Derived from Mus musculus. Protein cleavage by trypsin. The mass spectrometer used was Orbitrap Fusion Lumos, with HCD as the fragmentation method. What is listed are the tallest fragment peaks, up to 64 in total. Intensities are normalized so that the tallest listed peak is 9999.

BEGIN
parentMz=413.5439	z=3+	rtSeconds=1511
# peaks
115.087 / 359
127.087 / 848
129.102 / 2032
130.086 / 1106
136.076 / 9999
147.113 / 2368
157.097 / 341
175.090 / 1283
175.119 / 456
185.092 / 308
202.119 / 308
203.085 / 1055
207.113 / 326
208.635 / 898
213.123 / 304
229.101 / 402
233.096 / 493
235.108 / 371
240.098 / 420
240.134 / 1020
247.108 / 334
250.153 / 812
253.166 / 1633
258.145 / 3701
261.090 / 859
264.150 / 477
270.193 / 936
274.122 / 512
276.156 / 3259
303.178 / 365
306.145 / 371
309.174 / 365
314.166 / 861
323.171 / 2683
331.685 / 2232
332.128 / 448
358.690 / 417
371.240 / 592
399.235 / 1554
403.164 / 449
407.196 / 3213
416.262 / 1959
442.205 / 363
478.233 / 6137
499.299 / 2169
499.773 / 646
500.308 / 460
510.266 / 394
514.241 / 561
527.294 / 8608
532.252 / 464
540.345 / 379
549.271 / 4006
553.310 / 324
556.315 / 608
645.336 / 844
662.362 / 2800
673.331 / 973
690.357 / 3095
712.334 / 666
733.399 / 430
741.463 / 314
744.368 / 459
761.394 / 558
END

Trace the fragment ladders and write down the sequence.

The neutral mass of the precursor (m/z 413.5439, 3+) is 1237.610 Da.

y ions: C-terminus first, starting mass water plus a proton (19.018):
y1 147.113: +128.095 = K
y2 276.156: +129.043 = E
y3 407.196: +131.040 = M
y4 478.233: +71.037 = A
y5 549.271: +71.038 = A
y6 712.334: +163.063 = Y
Interval from the last y ion to the full peptide (MH+): 526.28 = an unresolved gap

b ladder, starting at 1.007 for a proton, read from the N-terminus:
b2 270.193: +269.186 = a gap consistent with L/I + R
b3 399.235: +129.042 = E
b4 527.294: +128.059 = Q
b5 690.357: +163.063 = Y
b6 761.394: +71.037 = A

From these steps alone: [269.186]EQYAAMEK.

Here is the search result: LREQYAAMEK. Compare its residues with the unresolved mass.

LR weighs 269.185, for the gap of 269.186.
The peptide's calculated mass is 1237.613 Da.

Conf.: 99%
Fragment matches: 127.087 [b2-NH3++]; 129.102 [y1-H2O]; 130.086 [y1-NH3]; 136.076 [imm(Y)]; 147.113 [y1]; 175.090 [int. AM-CO]; 203.085 [int. AM]; 207.113 [int. YA-CO]; 233.096 [int. ME-CO]; 235.108 [int. YA]; 253.166 [b2-NH3]; 258.145 [y2-H2O]; 261.090 [int. ME]; 264.150 [b4++]; 270.193 [b2]; 274.122 [int. AAM]; 276.156 [y2]; 306.145 [int. YAA]; 332.128 [int. AME]; 371.240 [a3]; 399.235 [b3]; 403.164 [int. AAME]; 407.196 [y3]; 478.233 [y4]; 499.299 [a4]; 510.266 [b4-NH3]; 527.294 [b4]; 549.271 [y5]; 662.362 [a5]; 673.331 [b5-NH3]; 690.357 [b5]; 712.334 [y6]; 733.399 [a6]; 744.368 [b6-NH3]; 761.394 [b6]